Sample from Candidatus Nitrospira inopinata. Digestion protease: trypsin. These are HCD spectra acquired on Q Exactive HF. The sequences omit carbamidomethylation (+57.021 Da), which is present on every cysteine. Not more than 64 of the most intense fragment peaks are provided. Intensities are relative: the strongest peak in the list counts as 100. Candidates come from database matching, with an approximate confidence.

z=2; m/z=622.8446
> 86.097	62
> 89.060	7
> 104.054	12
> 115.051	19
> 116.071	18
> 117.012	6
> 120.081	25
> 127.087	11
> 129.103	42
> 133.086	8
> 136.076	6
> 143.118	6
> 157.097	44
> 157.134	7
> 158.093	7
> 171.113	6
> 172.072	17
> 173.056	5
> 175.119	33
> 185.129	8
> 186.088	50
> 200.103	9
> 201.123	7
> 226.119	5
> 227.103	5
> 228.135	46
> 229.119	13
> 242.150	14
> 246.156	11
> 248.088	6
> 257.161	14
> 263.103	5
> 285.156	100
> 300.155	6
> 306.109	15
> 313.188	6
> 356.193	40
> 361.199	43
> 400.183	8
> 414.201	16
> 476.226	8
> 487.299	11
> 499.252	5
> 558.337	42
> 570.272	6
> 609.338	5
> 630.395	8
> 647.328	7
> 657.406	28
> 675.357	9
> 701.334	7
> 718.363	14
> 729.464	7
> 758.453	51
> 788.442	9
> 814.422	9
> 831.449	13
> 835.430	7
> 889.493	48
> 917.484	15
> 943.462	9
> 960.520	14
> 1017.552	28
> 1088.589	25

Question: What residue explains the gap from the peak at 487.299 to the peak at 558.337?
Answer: A residue mass of 71.037, that of alanine (A), matches the observed gap of 71.038.

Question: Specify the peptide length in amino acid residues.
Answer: Residues: 12.

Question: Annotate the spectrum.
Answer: 175.119 [y(1) +R]; 246.156 [y(2) +A]; 487.299 [y(4) +QI]; 558.337 [y(5) +A]; 657.406 [y(6) +V]; 758.453 [y(7) +T]; 889.493 [y(8) +M]; 1017.552 [y(10) +GA]; 1088.589 [y(11) +A]; 157.097 [b(1) +[Carbamyl]-L]; 228.135 [b(2) +A]; 285.156 [b(3) +G]; 356.193 [b(4) +A]; 158.093 [y(1)-NH3]; 570.272 [b(6)-H2O]; 129.103 [a(1)]; 257.161 [a(3)]; 143.118 [VA-CO internal]; 157.134 [IA-CO internal]; 171.113 [VA internal]; 185.129 [IA internal]; 200.103 [AQ internal]; 201.123 [TV internal]; 242.150 [QI internal]; 313.188 [AQI internal]; 86.097 [imm. L/I]; 104.054 [imm. M]

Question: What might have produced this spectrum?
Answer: [Carbamyl]-LAGAMTVAQIAR
Confidence: strong

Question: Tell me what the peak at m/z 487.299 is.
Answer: The peak at m/z 487.299 belongs to y(4), i.e. the last 4 residues (QIAR), charge 1+.